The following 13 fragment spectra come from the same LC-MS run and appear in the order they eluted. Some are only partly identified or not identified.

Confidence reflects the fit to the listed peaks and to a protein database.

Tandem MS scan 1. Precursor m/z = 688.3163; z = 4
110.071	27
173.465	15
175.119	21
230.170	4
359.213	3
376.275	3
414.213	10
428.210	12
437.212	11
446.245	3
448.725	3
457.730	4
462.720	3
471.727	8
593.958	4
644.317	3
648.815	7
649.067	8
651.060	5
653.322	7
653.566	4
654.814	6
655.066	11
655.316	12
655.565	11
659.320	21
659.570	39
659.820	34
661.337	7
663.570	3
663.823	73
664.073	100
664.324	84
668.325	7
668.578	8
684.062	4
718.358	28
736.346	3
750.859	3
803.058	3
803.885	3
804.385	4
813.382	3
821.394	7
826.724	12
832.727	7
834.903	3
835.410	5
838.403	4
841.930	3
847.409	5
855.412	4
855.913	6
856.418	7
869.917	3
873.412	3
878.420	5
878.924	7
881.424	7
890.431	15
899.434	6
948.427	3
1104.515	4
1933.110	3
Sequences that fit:
#1 [TMT6plex]-ESSAGGHSSNNSRPIS[Phospho]PSAGDRDR [low, 50%]
#2 [TMT6plex]-ESSAGGHSS[Phospho]NNSRPISPSAGDRDR [very low, 25%]
#3 [TMT6plex]-ESSAGGHSSNNS[Phospho]RPISPSAGDRDR [very low, 5%]
Peak annotations for the first candidate:
- 110.071: immonium H
- 175.119: y1
- 230.170: cleaved tag
- 359.213: b1
- 428.210: b7^2
- 437.212: y8^2
- 446.245: b2
- 462.720: b8-H2O^2
- 471.727: b8^2
- 661.337: b5
- 663.823: parent-H3PO4^4
- 664.073: parent-H3PO4^4 13C
- 664.324: parent-H3PO4^4 13C2
- 684.062: parent-NH3^4
- 718.358: b6
- 750.859: b13^2
- 847.409: b15-NH3^2
- 855.412: b7
- 855.913: b15^2
- 856.418: b15^2 13C
- 873.412: y8
- 890.431: b16-H3PO4^2
- 899.434: y17-H3PO4^2
- 948.427: y17^2

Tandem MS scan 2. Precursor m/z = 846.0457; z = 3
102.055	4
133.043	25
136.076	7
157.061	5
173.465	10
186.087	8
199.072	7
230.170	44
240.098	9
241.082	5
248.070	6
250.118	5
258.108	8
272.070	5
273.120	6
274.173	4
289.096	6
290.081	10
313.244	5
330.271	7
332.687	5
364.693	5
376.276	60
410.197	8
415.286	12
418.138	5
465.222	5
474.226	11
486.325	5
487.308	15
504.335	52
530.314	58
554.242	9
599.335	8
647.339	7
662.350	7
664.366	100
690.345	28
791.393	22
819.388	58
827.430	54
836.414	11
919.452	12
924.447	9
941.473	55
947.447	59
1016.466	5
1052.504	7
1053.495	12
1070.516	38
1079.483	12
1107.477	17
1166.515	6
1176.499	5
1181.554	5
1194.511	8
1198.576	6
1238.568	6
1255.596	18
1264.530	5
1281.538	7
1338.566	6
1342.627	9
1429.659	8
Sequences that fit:
#1 K[TMT6plex]GDC[Carbamidomethyl]EQC[Carbamidomethyl]SSGQENYC[Carbamidomethyl]QK[TMT6plex] [low, 50%]
#2 [TMT6plex]-KGDC[Carbamidomethyl]EQC[Carbamidomethyl]SSGQENYC[Carbamidomethyl]QK[TMT6plex] [low, 50%]
Protein: alcohol dehydrogenase (NADP(+)) (CTHT_0000590, G0RYU3)
Peak annotations for the first candidate:
- 102.055: immonium E
- 133.043: immonium C(cam)
- 136.076: immonium Y
- 186.087: GQ internal
- 230.170: cleaved tag
- 240.098: EQ-H2O internal
- 248.070: C[Carbamidomethyl]S internal
- 258.108: EQ internal
- 272.070: C[Carbamidomethyl]E-H2O internal
- 273.120: SGQ internal
- 289.096: QC[Carbamidomethyl] internal
- 290.081: C[Carbamidomethyl]E internal
- 330.271: a1
- 332.687: y3^2
- 376.276: y1
- 410.197: b5^2
- 415.286: b2
- 418.138: C[Carbamidomethyl]EQ internal
- 465.222: b6-H2O^2
- 474.226: b6^2
- 486.325: y2-H2O
- 487.308: y2-NH3
- 504.335: y2
- 530.314: b3
- 554.242: b7^2
- 647.339: y3-NH3
- 662.350: a4
- 664.366: y3
- 690.345: b4
- 791.393: a5
- 819.388: b5
- 827.430: y4
- 919.452: a6
- 924.447: y5-NH3
- 941.473: y5
- 947.447: b6
- 1052.504: y6-H2O
- 1053.495: y6-NH3
- 1070.516: y6
- 1079.483: a7
- 1107.477: b7
- 1166.515: a8
- 1176.499: b8-H2O
- 1181.554: y7-NH3
- 1194.511: b8
- 1198.576: y7
- 1238.568: y8-NH3
- 1255.596: y8
- 1281.538: b9
- 1338.566: b10
- 1342.627: y9
- 1429.659: y10

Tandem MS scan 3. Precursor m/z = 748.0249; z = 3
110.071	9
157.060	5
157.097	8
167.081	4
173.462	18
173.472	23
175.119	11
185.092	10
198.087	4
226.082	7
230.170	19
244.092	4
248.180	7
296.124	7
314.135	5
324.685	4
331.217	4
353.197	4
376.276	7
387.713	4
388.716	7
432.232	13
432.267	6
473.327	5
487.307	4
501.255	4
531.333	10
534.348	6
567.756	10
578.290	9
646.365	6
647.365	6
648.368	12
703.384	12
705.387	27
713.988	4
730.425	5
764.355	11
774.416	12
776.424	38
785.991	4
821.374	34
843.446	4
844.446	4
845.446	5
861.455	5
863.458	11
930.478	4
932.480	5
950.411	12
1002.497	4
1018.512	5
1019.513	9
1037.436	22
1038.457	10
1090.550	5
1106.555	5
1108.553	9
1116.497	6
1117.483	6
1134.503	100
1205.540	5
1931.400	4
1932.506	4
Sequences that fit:
#1 [TMT6plex]-TTVN[Deamidated]GASSSAPSEGGESTQSR selected as M+2 [fairly high, 90%]
Protein: Nucleoporin NUP152 (NUP152, G0SDP9)
Peak annotations:
- 157.097: PS-CO internal
- 167.081: PS-H2O internal
- 175.119: y1
- 185.092: PS internal
- 230.170: cleaved tag
- 244.092: N[Deamidated]GA internal
- 296.124: PSE-H2O internal
- 314.135: PSE internal
- 331.217: b1
- 432.267: b2
- 531.333: b3
- 567.756: y11^2
- 578.290: y5
- 646.365: b4
- 647.365: b4 13C
- 648.368: b4 13C2
- 703.384: b5
- 764.355: y7
- 774.416: b6
- 821.374: y8
- 843.446: b7-H2O
- 844.446: b7-H2O 13C
- 845.446: b7-H2O 13C2
- 861.455: b7
- 930.478: b8-H2O
- 950.411: y9
- 1037.436: y10
- 1106.555: b10
- 1116.497: y11-H2O
- 1117.483: y11-NH3
- 1134.503: y11
- 1205.540: y12

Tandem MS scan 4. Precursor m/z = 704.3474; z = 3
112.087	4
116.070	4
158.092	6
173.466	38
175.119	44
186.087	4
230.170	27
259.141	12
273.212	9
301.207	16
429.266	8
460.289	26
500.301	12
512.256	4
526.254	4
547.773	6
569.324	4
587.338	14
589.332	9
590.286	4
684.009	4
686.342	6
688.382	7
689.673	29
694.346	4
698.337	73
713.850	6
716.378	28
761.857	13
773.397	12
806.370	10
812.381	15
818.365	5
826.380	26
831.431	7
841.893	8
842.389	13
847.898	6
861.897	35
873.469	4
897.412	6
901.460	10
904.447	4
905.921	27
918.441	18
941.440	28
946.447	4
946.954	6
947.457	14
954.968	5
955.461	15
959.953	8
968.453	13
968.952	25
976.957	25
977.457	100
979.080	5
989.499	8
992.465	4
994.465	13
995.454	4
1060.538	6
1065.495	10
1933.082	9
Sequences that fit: unknown

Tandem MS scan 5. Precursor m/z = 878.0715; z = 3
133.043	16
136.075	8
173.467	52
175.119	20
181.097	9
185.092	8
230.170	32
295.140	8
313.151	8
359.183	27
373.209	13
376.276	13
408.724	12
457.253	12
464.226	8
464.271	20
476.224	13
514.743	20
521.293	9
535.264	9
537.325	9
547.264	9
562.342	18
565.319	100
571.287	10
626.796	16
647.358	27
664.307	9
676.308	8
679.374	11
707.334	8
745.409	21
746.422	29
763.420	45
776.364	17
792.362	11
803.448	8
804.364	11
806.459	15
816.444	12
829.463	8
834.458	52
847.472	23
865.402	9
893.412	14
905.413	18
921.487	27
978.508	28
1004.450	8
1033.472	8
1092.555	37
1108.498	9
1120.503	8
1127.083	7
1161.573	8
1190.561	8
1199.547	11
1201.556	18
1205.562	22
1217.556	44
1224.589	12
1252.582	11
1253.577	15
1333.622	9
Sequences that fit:
#1 [TMT6plex]-SDSEQYSNSAPEEISASPSSSSR selected as M+1 [low, 55%]
Peak annotations:
- 136.075: immonium Y
- 175.119: y1
- 230.170: cleaved tag
- 707.334: y7
- 776.364: b5
- 865.402: y9
- 1333.622: y13

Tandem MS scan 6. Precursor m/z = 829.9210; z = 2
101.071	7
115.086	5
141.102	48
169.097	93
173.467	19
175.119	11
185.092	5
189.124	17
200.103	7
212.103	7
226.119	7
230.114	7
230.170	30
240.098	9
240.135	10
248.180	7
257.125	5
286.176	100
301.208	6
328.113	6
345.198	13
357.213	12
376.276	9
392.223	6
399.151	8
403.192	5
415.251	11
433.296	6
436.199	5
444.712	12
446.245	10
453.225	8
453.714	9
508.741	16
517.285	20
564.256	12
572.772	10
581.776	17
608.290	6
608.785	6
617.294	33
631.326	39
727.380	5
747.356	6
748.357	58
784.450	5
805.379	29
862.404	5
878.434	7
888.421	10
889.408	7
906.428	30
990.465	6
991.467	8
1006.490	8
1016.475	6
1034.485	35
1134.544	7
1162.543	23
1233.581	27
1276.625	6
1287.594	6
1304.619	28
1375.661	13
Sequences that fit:
#1 [TMT6plex]-DTANNGTQQAAAPAV selected as M+1 [fairly high, 85%]
#2 [TMT6plex]-DTANN[Deamidated]GTQQAAAPAV [very low, 10%]
Protein: Uncharacterized protein (CTHT_0013550, G0S1G8)
Peak annotations for the first candidate:
- 101.071: immonium Q
- 189.124: y2
- 230.170: cleaved tag
- 240.135: AAP internal
- 286.176: y3
- 345.198: b1
- 357.213: y4
- 446.245: b2
- 517.285: b3
- 631.326: b4

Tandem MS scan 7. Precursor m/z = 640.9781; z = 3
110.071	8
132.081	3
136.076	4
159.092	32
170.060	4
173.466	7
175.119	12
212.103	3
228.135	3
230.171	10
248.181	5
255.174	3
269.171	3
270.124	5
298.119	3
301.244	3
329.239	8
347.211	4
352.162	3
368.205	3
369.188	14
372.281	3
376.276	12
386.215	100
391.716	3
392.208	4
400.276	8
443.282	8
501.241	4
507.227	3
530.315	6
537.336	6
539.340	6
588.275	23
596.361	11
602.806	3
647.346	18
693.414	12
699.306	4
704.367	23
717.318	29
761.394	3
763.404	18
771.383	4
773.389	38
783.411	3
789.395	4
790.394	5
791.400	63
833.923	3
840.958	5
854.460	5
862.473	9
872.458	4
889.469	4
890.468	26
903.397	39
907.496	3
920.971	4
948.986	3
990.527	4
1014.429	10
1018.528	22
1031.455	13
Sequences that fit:
#1 [TMT6plex]-VNSN[Deamidated]GSVQWESDPNR selected as M+2 [fairly high, 90%]
Protein: Glucoamylase (CTHT_0002240, G0RZA2)
Peak annotations:
- 159.092: immonium W
- 175.119: y1
- 212.103: PN internal
- 228.135: VQ internal
- 230.171: cleaved tag
- 301.244: a1
- 329.239: b1
- 368.205: y3-H2O
- 369.188: y3-NH3
- 386.215: y3
- 443.282: b2
- 501.241: y4
- 507.227: y8-H2O^2
- 530.315: b3
- 588.275: y5
- 699.306: y6-H2O
- 717.318: y6
- 761.394: a6
- 771.383: b6-H2O
- 789.395: b6
- 790.394: b6 13C
- 791.400: b6 13C2
- 903.397: y7
- 1014.429: y8-NH3
- 1031.455: y8

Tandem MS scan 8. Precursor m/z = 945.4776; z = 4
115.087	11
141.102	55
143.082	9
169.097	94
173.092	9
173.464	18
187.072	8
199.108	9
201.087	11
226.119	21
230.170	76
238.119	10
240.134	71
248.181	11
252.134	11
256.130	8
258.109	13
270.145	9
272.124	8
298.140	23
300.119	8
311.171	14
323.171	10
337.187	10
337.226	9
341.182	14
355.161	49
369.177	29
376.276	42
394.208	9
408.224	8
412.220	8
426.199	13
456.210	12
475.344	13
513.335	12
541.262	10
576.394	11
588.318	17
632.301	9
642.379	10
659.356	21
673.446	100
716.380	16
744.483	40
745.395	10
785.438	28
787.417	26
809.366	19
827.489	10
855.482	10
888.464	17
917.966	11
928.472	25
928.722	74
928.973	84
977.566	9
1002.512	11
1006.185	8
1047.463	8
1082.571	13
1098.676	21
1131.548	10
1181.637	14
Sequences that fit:
#1 [TMT6plex]-EGTAAGATNEQDNEASVTANNSGSATPASVAPTVK[TMT6plex] selected as M+3 [medium, 75%]
#2 [TMT6plex]-EGTAAGATNEQDNEASVTANN[Deamidated]SGSATPASVAPTVK[TMT6plex] selected as M+2 [very low, 5%]
#3 [TMT6plex]-EGTAAGATNEQDNEASVTAN[Deamidated]NSGSATPASVAPTVK[TMT6plex] selected as M+2 [very low, 5%]
Protein: tRNA (adenine(58)-N(1))-methyltransferase catalytic subunit TRM61 (CTHT_0064980, G0SG44)
Peak annotations for the first candidate:
- 230.170: cleaved tag
- 238.119: PAS-H2O internal
- 252.134: ATP-H2O internal
- 256.130: PAS internal
- 270.145: ATP internal
- 337.226: y4^2
- 341.182: ATPA internal
- 376.276: y1
- 475.344: y2
- 576.394: y3
- 588.318: b4
- 659.356: b5
- 673.446: y4
- 716.380: b6
- 744.483: y5
- 787.417: b7
- 888.464: b8
- 1002.512: b9
- 1098.676: y9
- 1131.548: b10

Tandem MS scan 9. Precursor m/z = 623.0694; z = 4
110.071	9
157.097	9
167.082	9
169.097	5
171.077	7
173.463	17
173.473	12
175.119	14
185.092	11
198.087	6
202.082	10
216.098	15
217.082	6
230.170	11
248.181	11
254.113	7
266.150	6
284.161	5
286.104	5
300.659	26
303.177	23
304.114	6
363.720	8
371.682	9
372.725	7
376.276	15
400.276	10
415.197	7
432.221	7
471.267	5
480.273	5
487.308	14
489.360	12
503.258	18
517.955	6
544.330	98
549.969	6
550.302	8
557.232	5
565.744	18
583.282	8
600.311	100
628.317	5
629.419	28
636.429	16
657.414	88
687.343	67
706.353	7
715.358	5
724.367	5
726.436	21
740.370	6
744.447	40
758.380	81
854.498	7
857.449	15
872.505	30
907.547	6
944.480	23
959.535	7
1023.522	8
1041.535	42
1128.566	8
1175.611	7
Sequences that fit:
#1 [TMT6plex]-GLSGLSQSTDANSPSVASPAEQR selected as M+1 [high, 98%]
Protein: Putative translation initiation factor (CTHT_0066060, G0SGE7)
Peak annotations:
- 157.097: SP-CO internal
- 167.082: SP-H2O internal
- 169.097: PA internal
- 175.119: y1
- 185.092: SP internal
- 198.087: SQ-H2O internal
- 202.082: NS internal
- 216.098: SQ internal
- 217.082: TD internal
- 230.170: cleaved tag
- 266.150: PSV-H2O internal
- 284.161: PSV internal
- 286.104: STD-H2O internal
- 300.659: y5^2
- 303.177: y2
- 304.114: STD internal
- 400.276: b2
- 415.197: y3-NH3
- 432.221: y3
- 487.308: b3
- 503.258: y4
- 544.330: b4
- 583.282: y5-NH3
- 600.311: y5
- 629.419: a5
- 657.414: b5
- 687.343: y6
- 726.436: b6-H2O
- 740.370: y7-H2O
- 744.447: b6
- 758.380: y7
- 854.498: b7-H2O
- 857.449: y8
- 872.505: b7
- 944.480: y9
- 959.535: b8
- 1023.522: y10-H2O
- 1041.535: y10
- 1128.566: y11
- 1175.611: b10

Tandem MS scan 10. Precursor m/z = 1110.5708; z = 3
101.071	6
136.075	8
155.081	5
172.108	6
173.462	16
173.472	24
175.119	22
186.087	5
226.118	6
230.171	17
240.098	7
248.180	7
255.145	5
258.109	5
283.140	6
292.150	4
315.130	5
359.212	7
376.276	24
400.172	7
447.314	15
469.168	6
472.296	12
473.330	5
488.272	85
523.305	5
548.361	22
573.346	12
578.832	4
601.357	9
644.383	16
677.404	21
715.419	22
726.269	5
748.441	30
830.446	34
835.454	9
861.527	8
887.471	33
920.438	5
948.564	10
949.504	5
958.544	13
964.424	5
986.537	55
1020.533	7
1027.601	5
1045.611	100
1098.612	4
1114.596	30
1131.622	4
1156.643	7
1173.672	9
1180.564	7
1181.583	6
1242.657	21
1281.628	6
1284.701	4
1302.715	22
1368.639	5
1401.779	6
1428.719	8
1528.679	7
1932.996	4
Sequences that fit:
#1 [TMT6plex]-EITAADGVQQGENGQEAVEQPSLAETAK[TMT6plex] selected as M+1 [medium, 70%]
#2 [TMT6plex]-EITAADGVQQGEN[Deamidated]GQEAVEQPSLAETAK[TMT6plex] [very low, 25%]
Protein: Acetolactate synthase small subunit-like protein (CTHT_0008710, G0S046)
Peak annotations for the first candidate:
- 101.071: immonium Q
- 186.087: QG internal
- 226.118: QP internal
- 230.171: cleaved tag
- 240.098: QE-H2O internal
- 258.109: QE internal
- 315.130: QGE internal
- 359.212: b1
- 376.276: y1
- 447.314: y2
- 472.296: b2
- 523.305: y8^2
- 548.361: y3
- 573.346: b3
- 644.383: b4
- 677.404: y4
- 715.419: b5
- 748.441: y5
- 830.446: b6
- 861.527: y6
- 887.471: b7
- 948.564: y7
- 958.544: a8
- 986.537: b8
- 1027.601: y8-H2O
- 1045.611: y8
- 1114.596: b9
- 1156.643: y9-NH3
- 1173.672: y9
- 1242.657: b10
- 1284.701: y10-H2O
- 1302.715: y10
- 1401.779: y11
- 1428.719: b12

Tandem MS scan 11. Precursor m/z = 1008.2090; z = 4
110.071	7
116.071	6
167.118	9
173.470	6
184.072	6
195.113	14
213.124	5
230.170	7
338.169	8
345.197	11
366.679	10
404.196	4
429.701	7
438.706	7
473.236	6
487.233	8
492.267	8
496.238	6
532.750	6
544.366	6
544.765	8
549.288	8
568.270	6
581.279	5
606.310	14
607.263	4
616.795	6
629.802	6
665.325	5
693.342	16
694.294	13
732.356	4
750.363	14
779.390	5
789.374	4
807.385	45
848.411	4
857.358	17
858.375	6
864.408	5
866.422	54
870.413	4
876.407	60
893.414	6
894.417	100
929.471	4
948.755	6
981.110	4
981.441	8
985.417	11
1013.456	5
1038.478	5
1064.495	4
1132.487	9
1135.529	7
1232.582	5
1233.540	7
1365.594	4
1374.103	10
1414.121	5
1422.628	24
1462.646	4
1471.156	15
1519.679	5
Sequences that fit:
#1 [TMT6plex]-DFGGSGGSPPPPPSGAQQFGHGAPSEYTFQYSNC[Carbamidomethyl]TGR selected as M+1 [high, 99%]
Protein: Peptidase C14 caspase domain-containing protein (CTHT_0074520, G0SI51)
Peak annotations:
- 110.071: immonium H
- 167.118: PP-CO internal
- 195.113: PP internal
- 230.170: cleaved tag
- 345.197: b1
- 404.196: QQF internal
- 492.267: b2
- 549.288: b3
- 606.310: b4
- 607.263: y5
- 693.342: b5
- 694.294: y6
- 732.356: b6-H2O
- 750.363: b6
- 779.390: a7
- 789.374: b7-H2O
- 807.385: b7
- 857.358: y7
- 866.422: a8
- 876.407: b8-H2O
- 894.417: b8
- 948.755: y26^3
- 981.110: y27^3
- 981.441: y27^3 13C
- 985.417: y8
- 1013.456: y28^3
- 1132.487: y9
- 1233.540: y10
- 1365.594: y25-NH3^2
- 1374.103: y25^2
- 1414.121: y26-NH3^2
- 1422.628: y26^2
- 1462.646: y27-NH3^2
- 1471.156: y27^2
- 1519.679: y28^2

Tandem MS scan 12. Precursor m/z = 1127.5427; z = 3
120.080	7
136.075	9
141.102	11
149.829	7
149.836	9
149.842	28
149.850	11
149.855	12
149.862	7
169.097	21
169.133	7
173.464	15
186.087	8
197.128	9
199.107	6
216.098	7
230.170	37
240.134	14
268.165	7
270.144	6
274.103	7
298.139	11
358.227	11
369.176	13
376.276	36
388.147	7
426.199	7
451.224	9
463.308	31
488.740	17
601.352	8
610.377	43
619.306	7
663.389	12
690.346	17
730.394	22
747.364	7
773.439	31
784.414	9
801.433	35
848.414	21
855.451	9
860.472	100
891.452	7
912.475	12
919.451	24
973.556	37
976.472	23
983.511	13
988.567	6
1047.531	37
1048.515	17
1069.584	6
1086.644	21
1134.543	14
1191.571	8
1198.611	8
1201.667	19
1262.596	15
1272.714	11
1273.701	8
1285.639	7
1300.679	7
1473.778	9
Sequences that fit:
#1 [TMT6plex]-QM[Oxidation]GGAGTAGASGASADADGQSNADLISYFSK[TMT6plex] selected as M+1 [fairly high, 95%]
Protein: Nucleoporin NUP49 (NUP49, G0S4X2)
Peak annotations:
- 120.080: immonium F
- 136.075: immonium Y
- 186.087: GQ internal
- 216.098: QS internal
- 230.170: cleaved tag
- 274.103: SAD internal
- 358.227: b1
- 376.276: y1
- 388.147: DGQS internal
- 463.308: y2
- 610.377: y3
- 619.306: b4
- 690.346: b5
- 747.364: b6
- 773.439: y4
- 784.414: b7-CH4SO
- 848.414: b7
- 855.451: b8-CH4SO
- 860.472: y5
- 891.452: a8
- 912.475: b9-CH4SO
- 919.451: b8
- 973.556: y6
- 976.472: b9
- 983.511: b10-CH4SO
- 1086.644: y7
- 1134.543: b11
- 1191.571: b12
- 1201.667: y8
- 1262.596: b13
- 1272.714: y9
- 1285.639: b14-CH4SO
- 1473.778: y11

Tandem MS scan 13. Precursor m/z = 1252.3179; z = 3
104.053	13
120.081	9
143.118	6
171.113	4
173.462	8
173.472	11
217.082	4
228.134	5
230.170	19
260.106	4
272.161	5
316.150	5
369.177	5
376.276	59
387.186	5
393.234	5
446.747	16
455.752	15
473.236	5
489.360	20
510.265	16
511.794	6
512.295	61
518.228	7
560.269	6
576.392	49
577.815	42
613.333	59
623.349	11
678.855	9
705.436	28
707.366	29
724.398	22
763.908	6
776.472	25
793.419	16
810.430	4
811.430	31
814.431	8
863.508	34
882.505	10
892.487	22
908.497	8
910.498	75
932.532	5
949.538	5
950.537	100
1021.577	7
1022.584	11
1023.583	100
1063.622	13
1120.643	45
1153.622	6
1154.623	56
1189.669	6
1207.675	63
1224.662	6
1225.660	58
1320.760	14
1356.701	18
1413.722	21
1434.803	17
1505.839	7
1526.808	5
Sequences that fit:
#1 [TMT6plex]-YN[Deamidated]LTSVLMAMGITDVFSSSANLSGISSAESLK[TMT6plex] selected as M+2 [fairly high, 90%]
Protein: Ovalbumin (SERPINB14, P01012)
Peak annotations:
- 104.053: immonium M
- 120.081: immonium F
- 230.170: cleaved tag
- 260.106: AMG internal
- 272.161: GIT internal
- 316.150: TDV internal
- 376.276: y1
- 387.186: GITD internal
- 393.234: b1
- 489.360: y2
- 576.392: y3
- 705.436: y4
- 776.472: y5
- 863.508: y6
- 908.497: b6
- 932.532: y7-H2O
- 950.537: y7
- 1021.577: b7
- 1022.584: b7 13C
- 1023.583: b7 13C2
- 1063.622: y8
- 1120.643: y9
- 1189.669: y10-H2O
- 1207.675: y10
- 1320.760: y11
- 1434.803: y12
- 1505.839: y13

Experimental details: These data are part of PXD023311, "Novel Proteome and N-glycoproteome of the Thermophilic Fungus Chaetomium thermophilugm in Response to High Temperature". The sample was sourced from Thermochaetoides thermophila. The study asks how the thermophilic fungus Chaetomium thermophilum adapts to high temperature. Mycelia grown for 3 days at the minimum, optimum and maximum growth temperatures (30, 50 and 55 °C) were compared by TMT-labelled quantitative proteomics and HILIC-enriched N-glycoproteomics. Experimental condition: strain: CGMCC 3.17990; material: mycelium; medium: CCM medium; time: 3 days growth; temperature: 30, 50 and 55 °C mixed in one TMT set; fraction: 1. The peptides result from digestion with trypsin. Spectra were acquired by HCD fragmentation; the instrument was Q Exactive Plus.